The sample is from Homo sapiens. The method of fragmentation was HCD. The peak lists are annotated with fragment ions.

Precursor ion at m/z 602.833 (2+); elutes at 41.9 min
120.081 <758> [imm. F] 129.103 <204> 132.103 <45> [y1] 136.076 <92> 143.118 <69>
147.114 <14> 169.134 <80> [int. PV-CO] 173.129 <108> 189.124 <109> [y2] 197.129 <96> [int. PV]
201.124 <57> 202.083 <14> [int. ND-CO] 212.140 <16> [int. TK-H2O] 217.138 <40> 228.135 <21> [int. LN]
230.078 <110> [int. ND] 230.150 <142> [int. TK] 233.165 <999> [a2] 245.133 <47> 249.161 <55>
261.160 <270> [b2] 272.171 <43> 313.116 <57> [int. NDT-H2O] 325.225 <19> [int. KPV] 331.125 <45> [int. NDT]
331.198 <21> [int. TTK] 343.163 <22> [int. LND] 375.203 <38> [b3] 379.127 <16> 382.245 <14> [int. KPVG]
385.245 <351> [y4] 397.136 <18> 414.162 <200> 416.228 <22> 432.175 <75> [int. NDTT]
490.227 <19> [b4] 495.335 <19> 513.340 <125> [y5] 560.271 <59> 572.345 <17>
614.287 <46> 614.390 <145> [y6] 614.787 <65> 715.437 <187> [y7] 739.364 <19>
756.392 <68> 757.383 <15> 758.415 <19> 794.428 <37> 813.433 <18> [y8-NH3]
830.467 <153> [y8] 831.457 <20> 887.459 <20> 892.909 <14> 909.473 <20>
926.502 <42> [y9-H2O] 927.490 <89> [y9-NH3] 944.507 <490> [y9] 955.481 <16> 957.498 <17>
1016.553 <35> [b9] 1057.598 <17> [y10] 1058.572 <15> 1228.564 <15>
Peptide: FLNDTTKPVGL
Certainty: 0.99
Modified residues: none
Theoretical neutral mass: 1203.6499 Da
Backbone bonds with an ion: 9 of 10
Protein match: BRCA2 and CDKN1A-interacting protein (BCCIP, Q9P287)
Measured neutral mass: 1203.651 Da
Residues the ladder does not order: P8-V9